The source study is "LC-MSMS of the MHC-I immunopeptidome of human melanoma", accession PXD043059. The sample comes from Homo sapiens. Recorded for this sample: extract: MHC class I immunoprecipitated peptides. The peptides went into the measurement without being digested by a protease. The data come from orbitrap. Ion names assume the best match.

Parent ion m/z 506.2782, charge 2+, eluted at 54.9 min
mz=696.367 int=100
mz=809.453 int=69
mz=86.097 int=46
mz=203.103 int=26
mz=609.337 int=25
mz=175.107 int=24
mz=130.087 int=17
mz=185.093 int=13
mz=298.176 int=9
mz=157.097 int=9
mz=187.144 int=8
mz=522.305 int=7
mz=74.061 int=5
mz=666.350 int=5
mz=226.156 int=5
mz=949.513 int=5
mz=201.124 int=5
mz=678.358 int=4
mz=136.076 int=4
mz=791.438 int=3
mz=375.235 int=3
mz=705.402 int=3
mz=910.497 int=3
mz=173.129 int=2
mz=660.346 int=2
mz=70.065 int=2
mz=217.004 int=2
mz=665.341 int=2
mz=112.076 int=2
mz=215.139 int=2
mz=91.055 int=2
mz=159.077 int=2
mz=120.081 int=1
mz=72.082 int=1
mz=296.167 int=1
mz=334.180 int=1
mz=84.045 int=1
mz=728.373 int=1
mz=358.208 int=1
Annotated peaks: 375.235 y3; 522.305 y4; 609.337 y5; 696.367 y6; 809.453 y7; 910.497 y8; 203.103 b2; 358.208 y3-NH3; 296.167 y5-H2O²⁺; 678.358 y6-H2O; 791.438 y7-H2O; 185.093 b2-H2O; 298.176 b3-H2O; 74.061 a1; 175.107 a2; 173.129 internal IS-CO; 187.144 internal TI-CO; 201.124 internal IS; 215.139 internal TI; 72.082 imm(V); 86.097 imm(L/I); 120.081 imm(F)
Possible peptides:
#1 TTISSFTVR | 0.99
PTMs: none | Chemical formula: C44H74N12O15 | Calculated monoisotopic mass: 1010.5397 Da | Precursor mass error: +2.2 ppm | Explained intensity: 84% | Bond coverage: 6 of 8 | Protein: BTB/POZ domain-containing protein KCTD3 (KCTD3, Q9Y597) | Location: 531-539 | Order taken from the database: T7-R9